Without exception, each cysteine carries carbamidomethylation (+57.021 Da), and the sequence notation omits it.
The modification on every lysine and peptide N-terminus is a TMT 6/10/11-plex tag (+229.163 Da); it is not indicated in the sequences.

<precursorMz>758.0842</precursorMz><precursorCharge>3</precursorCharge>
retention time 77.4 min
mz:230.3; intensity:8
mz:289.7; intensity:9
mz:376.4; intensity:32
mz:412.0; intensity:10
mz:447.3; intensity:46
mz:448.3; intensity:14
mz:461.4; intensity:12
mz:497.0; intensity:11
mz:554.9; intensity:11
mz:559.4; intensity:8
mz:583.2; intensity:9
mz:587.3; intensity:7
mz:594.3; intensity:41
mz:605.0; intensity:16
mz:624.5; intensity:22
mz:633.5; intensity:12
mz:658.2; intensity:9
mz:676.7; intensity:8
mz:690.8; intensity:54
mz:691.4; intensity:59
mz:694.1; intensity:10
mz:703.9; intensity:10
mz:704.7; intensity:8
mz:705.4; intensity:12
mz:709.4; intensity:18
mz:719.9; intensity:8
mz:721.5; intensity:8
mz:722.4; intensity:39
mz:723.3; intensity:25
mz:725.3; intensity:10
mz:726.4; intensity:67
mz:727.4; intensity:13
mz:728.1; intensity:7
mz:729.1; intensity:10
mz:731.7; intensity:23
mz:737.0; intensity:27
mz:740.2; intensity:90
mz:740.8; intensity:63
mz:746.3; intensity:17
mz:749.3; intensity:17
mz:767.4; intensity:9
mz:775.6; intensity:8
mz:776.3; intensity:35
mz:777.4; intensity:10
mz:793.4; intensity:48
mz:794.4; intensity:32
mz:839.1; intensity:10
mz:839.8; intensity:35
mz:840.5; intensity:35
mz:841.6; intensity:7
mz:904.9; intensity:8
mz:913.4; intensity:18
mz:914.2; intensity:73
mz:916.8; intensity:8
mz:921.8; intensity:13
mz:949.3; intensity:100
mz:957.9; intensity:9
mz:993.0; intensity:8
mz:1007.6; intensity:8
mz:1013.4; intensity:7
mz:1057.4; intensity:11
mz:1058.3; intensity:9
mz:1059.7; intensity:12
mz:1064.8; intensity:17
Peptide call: QHTIIVADTGDVAQM(ox)AK 99%
Mods: oxidation on M15
Calculated mass: 2271.2299 Da
Precursor error: +0.4 ppm
Matched intensity: 52%
Cleavages seen: 15 of 16
Taxon: Paratrimastix pyriformis
Precursor neutral mass: 2271.231 Da
Residues the ladder does not order: H2-T3
Assigned peaks:
376.4,y1+
412.0,b5++
447.3,y2+
448.3,y2+ iso1
461.4,b6++
497.0,b7++
583.2,y9++
594.3,y3+
605.0,b9++
624.5,b10-H2O++
633.5,b10++
690.8,b11++
705.4,y4-NH3+
709.4,b4+
722.4,y4+
740.2,b12++
776.3,b13++
793.4,y5+
794.4,y5+ iso1
839.1,y14++
839.8,b14++
913.4,b15++
949.3,b16++
957.9,y16++
1007.6,y7+

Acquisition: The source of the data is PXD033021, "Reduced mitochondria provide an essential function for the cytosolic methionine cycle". The sample was sourced from Paratrimastix pyriformis. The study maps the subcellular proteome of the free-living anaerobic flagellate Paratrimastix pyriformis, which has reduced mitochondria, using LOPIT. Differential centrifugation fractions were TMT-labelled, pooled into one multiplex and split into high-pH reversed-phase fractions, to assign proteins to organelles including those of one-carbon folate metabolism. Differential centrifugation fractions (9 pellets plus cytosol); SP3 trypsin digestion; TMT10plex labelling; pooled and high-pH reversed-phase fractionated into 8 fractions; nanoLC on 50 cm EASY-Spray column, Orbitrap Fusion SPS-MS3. The sample: material: cells; tmt channels: differential centrifugation subcellular fractions (LOPIT). The digest was prepared with trypsin. Instrument: Orbitrap Fusion; fragmentation: CID. The fragment scans are low resolution (about ±0.5 m/z).